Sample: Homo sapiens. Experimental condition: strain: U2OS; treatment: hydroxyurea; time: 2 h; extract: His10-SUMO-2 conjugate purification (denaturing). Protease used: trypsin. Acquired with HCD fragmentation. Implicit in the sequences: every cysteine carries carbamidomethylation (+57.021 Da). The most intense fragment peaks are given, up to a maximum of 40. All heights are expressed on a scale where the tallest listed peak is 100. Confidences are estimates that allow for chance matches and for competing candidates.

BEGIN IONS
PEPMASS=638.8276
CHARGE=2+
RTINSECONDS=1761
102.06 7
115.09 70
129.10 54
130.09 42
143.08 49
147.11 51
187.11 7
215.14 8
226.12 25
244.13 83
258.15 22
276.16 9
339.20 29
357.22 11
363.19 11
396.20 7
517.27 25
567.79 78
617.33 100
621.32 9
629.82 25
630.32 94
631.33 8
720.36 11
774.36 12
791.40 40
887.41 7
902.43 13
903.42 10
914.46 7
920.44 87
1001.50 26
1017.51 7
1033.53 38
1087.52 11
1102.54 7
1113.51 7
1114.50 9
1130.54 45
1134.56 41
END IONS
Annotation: 147.11 y1, 276.16 y2, 363.19 y3, 720.36 y6, 791.40 y7, 396.20 y7(2+), 920.44 y8, 1033.53 y9, 517.27 y9(2+), 1134.56 y10, 567.79 y10(2+), 143.08 b1, 244.13 b2, 357.22 b3, 914.46 b8, 1001.50 b9, 1130.54 b10, 129.10 y1-H2O, 130.09 y1-NH3, 258.15 y2-H2O, 774.36 y7-NH3, 902.43 y8-H2O, 903.42 y8-NH3, 226.12 b2-H2O, 339.20 b3-H2O, 1113.51 b10-NH3, 115.09 a1, 1102.54 a10, 629.82 precursor-H2O(2+), 630.32 precursor-NH3(2+), 215.14 int. TL, 102.06 imm(E)
Top candidate: (carb)-VTLEARNSSEK, probability 99%
Mods: carbamylation on the N-terminus
Formula: C51H89N17O21
Theoretical neutral mass: 1275.6419 Da
Precursor error: -1.0 ppm
Matched intensity: 87%
Bond coverage: 8 of 10
Stretches of unproven order: R6-S8